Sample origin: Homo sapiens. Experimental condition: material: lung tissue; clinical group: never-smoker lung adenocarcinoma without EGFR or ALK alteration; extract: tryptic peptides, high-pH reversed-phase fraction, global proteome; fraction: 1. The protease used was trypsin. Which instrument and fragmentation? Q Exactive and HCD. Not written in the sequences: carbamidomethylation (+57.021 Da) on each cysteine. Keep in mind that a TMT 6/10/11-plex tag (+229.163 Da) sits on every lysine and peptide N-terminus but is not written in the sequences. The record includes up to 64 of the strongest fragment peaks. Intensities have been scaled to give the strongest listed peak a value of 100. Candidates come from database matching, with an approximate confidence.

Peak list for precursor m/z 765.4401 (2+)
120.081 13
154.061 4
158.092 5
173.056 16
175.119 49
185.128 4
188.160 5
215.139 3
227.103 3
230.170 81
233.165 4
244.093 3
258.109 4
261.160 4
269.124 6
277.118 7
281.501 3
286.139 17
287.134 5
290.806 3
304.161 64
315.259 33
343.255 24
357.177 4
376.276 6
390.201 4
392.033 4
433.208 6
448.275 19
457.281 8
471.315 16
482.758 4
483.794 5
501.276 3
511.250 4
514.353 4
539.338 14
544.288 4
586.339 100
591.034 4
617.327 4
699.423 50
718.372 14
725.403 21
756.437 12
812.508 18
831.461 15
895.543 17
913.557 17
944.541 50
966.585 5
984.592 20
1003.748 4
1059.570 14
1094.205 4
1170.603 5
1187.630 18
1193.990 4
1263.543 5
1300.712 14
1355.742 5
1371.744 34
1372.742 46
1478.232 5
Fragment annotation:
- y(1)-NH3, 158.09
- y(1), 175.12
- int(AL), 185.13
- int(IT), 215.14
- cleaved tag, 230.17
- int(QD), 244.09
- y(2)-NH3, 287.13
- y(2), 304.16
- a(1), 315.26
- b(1), 343.26
- int(QDI), 357.18
- y(3), 433.21
- b(2), 471.32
- b(3), 586.34
- y(5), 617.33
- b(4), 699.42
- y(6), 718.37
- parent-H2O 2+, 756.44
- b(5), 812.51
- y(7), 831.46
- b(6)-H2O, 895.54
- b(6), 913.56
- y(8), 944.54
- b(7)-H2O, 966.59
- b(7), 984.59
- y(9), 1059.57
- y(10)-NH3, 1170.60
- y(10), 1187.63
Rank 1: LQDIITALEER, 99%
Modifications: only the fixed ones
Elemental formula: C64[13C]4H117N16[15N]O22
Monoisotopic mass: 1528.8664 Da
Matched intensity: 68%
Protein match: Inositol 1,4,5-trisphosphate-gated calcium channel ITPR3 (ITPR3, Q14573)
Residues: 1595-1605
Taxon: Homo sapiens
Neutral mass: 1528.866 Da
Order not fixed by the main ion series: none